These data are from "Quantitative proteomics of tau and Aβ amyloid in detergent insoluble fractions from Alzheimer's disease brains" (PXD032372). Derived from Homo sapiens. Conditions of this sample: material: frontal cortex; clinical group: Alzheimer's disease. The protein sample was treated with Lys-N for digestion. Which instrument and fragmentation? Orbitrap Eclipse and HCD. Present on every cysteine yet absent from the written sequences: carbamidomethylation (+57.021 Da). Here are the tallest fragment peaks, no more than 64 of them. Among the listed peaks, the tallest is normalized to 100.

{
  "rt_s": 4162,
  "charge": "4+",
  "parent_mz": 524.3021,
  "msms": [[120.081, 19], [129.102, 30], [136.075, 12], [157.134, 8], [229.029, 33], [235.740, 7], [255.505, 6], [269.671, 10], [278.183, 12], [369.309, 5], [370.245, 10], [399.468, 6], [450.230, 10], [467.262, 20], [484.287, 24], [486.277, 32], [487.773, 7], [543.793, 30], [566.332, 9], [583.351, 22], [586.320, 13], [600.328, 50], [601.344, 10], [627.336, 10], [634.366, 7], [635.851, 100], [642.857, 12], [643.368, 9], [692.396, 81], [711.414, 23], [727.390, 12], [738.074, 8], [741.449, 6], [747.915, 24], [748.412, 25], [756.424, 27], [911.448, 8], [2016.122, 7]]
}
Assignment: KLQNVQIALDYLRHRQV
Estimated confidence: 99%
Alternatives: none found
Theoretical neutral mass: 2093.1858 Da; Precursor error: -3.1 ppm; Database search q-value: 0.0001; Protein match: Plectin (PLEC, Q15149); Residues: 236-252
Assignments:
  486.277 y7++
  543.793 y8++
  600.328 y9++
  635.851 y10++
  692.396 y11++
  756.424 y12++
  370.245 b3
  484.287 b4
  583.351 b5
  711.414 b6
  627.336 y10-NH3++
  747.915 y12-NH3++
  467.262 b4-NH3
  566.332 b5-NH3
  136.075 imm Y
  748.412 y12-NH3++ iso1